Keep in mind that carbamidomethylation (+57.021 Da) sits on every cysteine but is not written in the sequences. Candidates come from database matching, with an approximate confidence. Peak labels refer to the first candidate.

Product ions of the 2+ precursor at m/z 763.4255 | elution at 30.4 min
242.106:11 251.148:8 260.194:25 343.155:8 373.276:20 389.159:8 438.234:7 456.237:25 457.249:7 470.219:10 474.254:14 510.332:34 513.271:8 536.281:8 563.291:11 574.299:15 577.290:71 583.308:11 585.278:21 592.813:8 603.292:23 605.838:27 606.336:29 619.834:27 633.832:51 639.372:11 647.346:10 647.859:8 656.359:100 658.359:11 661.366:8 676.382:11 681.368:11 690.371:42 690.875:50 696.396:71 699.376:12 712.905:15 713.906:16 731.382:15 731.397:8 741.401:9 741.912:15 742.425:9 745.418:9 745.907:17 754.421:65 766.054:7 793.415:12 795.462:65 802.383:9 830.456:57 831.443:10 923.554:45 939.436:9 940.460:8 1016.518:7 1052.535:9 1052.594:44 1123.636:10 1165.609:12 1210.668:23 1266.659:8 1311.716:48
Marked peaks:
mz,ion
260.19,y2 +LK
373.28,y3 +I
510.33,y4 +H
639.37,y5 +E
696.40,y6 +G
795.46,y7 +V
923.55,y8 +K
1052.59,y9 +E
1123.64,y10 +A
1210.67,y11 +S
605.84,y11^2
1311.72,y12 +T
656.36,y12^2
712.91,y13^2 +L
474.25,b5
603.29,b6 +E
731.40,b7 +K
830.46,b8 +V
1016.52,b10 +GE
577.29,b11^2 +H
1266.66,b12 +I
633.83,b12^2
690.37,b13^2 +L
647.35,y12-H2O^2
456.24,b5-H2O
585.28,b6-H2O
681.37,b13-H2O^2
754.42,p-H2O^2
251.15,internal HI
606.34,y11^2 iso1
690.88,b13^2 iso1
Rank 1: TLTSAEKVGEHILK
Assignment confidence: confident, 99%
PTMs: none | Molecular formula: C67H116N18O22 | Monoisotopic mass: 1524.8512 Da | Share of listed intensity explained: 75% | Bond coverage: 13 of 13 | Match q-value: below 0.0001 | Precursor neutral mass: 1524.836 Da

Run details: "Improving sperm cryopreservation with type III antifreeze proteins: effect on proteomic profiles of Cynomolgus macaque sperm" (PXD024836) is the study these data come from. Experimental condition: organism: Macaca fascicularis; material: sperm. The proteins were cleaved with trypsin. Instrument used: timsTOF Pro.